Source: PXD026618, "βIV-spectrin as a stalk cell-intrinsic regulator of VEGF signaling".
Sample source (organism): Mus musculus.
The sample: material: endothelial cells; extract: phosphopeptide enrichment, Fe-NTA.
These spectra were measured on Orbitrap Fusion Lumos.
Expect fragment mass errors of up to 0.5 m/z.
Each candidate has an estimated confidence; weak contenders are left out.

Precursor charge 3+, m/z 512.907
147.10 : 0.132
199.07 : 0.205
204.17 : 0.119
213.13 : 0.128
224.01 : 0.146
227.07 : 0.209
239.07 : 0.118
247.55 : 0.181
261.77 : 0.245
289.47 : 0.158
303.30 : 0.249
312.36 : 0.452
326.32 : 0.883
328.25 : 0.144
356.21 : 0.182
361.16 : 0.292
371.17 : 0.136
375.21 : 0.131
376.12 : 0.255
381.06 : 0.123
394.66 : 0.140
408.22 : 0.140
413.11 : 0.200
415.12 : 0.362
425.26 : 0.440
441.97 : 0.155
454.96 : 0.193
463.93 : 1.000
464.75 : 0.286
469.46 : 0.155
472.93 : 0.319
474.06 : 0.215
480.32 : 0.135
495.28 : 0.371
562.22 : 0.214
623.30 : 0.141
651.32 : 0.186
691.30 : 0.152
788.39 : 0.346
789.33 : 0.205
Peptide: RKAS[+79.9663]PEPEGETAGK
Certainty: 0.99
PTMs: phosphorylation on S4
Cleavages seen: 7 of 13
Protein: Interferon regulatory factor 2-binding protein 1 (Irf2bp1, Q8R3Y8)
Location: 381-394
Residues the ladder does not order: R1-A3, S4-E6, G9-E10, T11-A12
Peak annotations: [(147.10, "y1"), (204.17, "y2"), (213.13, "b4-H3PO4++"), (261.77, "b5-H3PO4++"), (312.36, "b9-H3PO4+++"), (326.32, "b6-H3PO4++"), (328.25, "a3"), (356.21, "b3"), (376.12, "y4"), (394.66, "y8++"), (425.26, "b4-H3PO4"), (480.32, "prec-H3PO4+++"), (562.22, "y6"), (651.32, "b6-H3PO4"), (691.30, "y7"), (788.39, "y8"), (789.33, "y8 iso1")]